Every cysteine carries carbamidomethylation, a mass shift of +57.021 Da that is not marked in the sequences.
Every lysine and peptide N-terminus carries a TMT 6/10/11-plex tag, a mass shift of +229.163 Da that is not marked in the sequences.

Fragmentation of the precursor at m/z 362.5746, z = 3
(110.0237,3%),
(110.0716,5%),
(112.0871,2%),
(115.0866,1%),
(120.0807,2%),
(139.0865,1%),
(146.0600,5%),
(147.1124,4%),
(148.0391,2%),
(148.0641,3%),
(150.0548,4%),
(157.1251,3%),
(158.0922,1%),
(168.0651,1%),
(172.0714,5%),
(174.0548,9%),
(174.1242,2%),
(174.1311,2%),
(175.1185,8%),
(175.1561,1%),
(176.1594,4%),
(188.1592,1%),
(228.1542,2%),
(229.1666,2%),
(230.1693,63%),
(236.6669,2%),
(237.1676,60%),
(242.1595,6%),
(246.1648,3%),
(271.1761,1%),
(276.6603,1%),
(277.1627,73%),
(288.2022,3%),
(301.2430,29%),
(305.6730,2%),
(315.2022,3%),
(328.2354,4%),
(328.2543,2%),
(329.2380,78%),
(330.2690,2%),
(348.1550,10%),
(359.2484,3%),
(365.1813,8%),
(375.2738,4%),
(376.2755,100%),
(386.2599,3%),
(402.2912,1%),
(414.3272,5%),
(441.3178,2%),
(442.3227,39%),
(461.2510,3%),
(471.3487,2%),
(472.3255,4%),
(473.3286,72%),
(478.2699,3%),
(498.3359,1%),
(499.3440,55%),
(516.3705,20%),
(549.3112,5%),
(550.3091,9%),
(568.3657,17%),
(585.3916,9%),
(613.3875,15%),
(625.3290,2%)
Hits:
* VGGLGPK | 70%
Neutral mass: 1084.702 Da
Fragment assignments:
ion	m/z
intact tag	230.1693
y2(2+)	237.1676
a1	301.2430
b1	329.2380
y1-17	359.2484
y1	376.2755
b2	386.2599
y2	473.3286
a5	585.3916
b5	613.3875

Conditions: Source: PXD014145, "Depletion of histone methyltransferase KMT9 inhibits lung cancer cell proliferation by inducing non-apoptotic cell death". Biological source: Homo sapiens. The study asks what the histone methyltransferase KMT9 does in lung cancer cells. A549 lung adenocarcinoma cells were transfected with control siRNA or siRNA against KMT9alpha (4 replicates each), and proteomes were compared by TMT multiplexing alongside RNA-Seq and functional assays. Recorded for this sample: strain: A549; material: cells; time: 3 days after transfection; medium: DMEM with 10% fetal calf serum; mixed conditions: siControl and siKMT9alpha knock-down, 4 replicates each. The sample was digested using trypsin. Fragmentation was carried out by HCD, with Q Exactive as the instrument.